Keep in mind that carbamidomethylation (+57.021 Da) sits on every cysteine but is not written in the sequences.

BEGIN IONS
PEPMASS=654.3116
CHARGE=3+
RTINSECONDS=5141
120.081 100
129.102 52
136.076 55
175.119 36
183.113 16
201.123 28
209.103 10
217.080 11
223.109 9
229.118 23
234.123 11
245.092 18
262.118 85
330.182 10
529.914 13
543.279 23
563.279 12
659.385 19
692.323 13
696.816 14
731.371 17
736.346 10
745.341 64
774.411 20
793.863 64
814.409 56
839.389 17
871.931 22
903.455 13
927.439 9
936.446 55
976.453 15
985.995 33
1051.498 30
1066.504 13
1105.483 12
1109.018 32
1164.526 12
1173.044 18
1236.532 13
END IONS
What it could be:
1) FNLPPGVMEHFETATRD (prob. 0.99)
Matched intensity: 41%
Measured neutral mass: 1959.913 Da
Residues whose order the peaks leave open: F1-N2, G6-V7, T13-D17
Fragment ions:
m/z 120.08: immonium F
m/z 223.11: y4-NH3++
m/z 234.12: a2
m/z 245.09: b2-NH3
m/z 262.12: b2
m/z 563.28: y5
m/z 692.32: y6
m/z 696.82: y12++
m/z 745.34: y13++
m/z 793.86: y14++
m/z 839.39: y7
m/z 976.45: y8
m/z 1105.48: y9
m/z 1236.53: y10

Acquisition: Digestion enzyme: trypsin. The instrument used was Q Exactive HF.